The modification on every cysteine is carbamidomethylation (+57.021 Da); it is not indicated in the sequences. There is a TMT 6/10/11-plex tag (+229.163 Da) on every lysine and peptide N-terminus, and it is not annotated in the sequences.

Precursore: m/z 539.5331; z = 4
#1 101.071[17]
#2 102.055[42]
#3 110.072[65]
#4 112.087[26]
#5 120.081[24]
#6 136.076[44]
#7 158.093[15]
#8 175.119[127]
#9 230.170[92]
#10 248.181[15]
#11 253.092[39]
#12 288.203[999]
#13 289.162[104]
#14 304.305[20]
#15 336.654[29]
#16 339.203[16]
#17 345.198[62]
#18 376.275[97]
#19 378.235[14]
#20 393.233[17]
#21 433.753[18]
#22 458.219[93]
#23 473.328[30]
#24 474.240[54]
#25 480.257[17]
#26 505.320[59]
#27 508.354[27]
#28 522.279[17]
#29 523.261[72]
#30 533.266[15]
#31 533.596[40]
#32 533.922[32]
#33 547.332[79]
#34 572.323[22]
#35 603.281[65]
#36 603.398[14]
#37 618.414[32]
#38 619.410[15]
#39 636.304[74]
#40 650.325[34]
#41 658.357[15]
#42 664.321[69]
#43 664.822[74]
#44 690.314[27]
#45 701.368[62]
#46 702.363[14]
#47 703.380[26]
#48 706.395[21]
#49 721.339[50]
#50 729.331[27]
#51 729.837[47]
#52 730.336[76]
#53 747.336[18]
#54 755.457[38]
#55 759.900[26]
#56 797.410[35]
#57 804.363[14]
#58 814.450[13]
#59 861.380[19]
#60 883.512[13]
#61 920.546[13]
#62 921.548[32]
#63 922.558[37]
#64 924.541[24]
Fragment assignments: 376.28 y1 | 505.32 y2 | 755.46 y4 | 378.24 y4²⁺ | 883.51 y5 | 547.33 y7²⁺ | 345.20 b1 | 474.24 b2 | 603.28 b3 | 690.31 b4 | 747.34 b5 | 804.36 b6 | 861.38 b7 | 433.75 y5-NH3²⁺ | 729.33 b5-H2O | 339.20 internal-PLQ | 101.07 Imm-Q | 102.06 Imm-E | 110.07 Imm-H | 230.17 tag ion
Putative IDs:
1. DEESGGGSNPLQHLEK | 99%
Precursor error: +3.4 ppm | Share of listed intensity explained: 24% | From protein: Coatomer subunit gamma-1 (Copg1, Q4AEF8) | Protein positions: 9-24 | Species: Rattus norvegicus | Neutral mass: 2154.103 Da | Residues whose order the peaks leave open: S8-N9, P10-L11, H13-L14

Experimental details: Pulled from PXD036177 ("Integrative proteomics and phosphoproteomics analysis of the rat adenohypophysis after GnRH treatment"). The material is from Rattus norvegicus. enzyme=trypsin. Instrument: Q Exactive HF, HCD.